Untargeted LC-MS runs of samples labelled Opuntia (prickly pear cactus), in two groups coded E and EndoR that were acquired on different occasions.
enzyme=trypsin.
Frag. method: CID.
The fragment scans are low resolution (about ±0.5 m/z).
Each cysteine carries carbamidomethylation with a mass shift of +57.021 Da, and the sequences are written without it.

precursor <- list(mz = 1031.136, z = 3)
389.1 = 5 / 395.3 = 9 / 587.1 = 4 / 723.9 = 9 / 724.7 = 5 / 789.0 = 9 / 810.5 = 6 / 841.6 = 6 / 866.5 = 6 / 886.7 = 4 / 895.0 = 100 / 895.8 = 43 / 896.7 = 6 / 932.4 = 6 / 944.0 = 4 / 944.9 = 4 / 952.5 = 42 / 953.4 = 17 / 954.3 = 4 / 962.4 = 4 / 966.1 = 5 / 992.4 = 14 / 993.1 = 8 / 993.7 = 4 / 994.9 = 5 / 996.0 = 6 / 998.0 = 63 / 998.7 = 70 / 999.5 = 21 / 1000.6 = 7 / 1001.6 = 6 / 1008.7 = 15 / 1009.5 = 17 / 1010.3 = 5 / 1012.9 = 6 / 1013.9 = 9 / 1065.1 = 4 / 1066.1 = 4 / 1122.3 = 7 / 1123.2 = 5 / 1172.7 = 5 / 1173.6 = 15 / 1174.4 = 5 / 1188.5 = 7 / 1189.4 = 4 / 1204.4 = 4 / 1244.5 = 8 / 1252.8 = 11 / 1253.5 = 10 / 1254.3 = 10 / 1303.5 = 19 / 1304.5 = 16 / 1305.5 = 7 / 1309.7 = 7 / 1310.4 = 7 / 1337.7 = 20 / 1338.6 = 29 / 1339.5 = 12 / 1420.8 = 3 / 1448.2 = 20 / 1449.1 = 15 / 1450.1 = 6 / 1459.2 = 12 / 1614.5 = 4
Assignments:
| m/z | ion |
|---|---|
| 395.3 | y6(2+) |
| 1172.7 | y10 |
| 723.9 | y13(2+) |
| 866.5 | y16(2+) |
| 895.0 | y17(2+) |
| 952.5 | y18(2+) |
| 1252.8 | y23(2+) |
| 1309.7 | y24(2+) |
| 1338.6 | y25(2+) |
| 1448.2 | y27(2+) |
| 998.0 | y28(3+) |
| 962.4 | b9 |
| 1188.5 | b11 |
| 1303.5 | b12 |
| 1459.2 | b28(2+) |
| 992.4 | y28-18(3+) |
| 1008.7 | b20-18(2+) or y19(2+) |
| 1189.4 | b11+i |
| 1304.5 | b12+i |
Peptide candidates:
1) VPGYGLCTNIIN(+0.98)GGVECGGNGPDDRVEDR [95%]
Chemical formula: C126H199N39O48S2
Intensity explained: 47%
Neutral mass: 3090.386 Da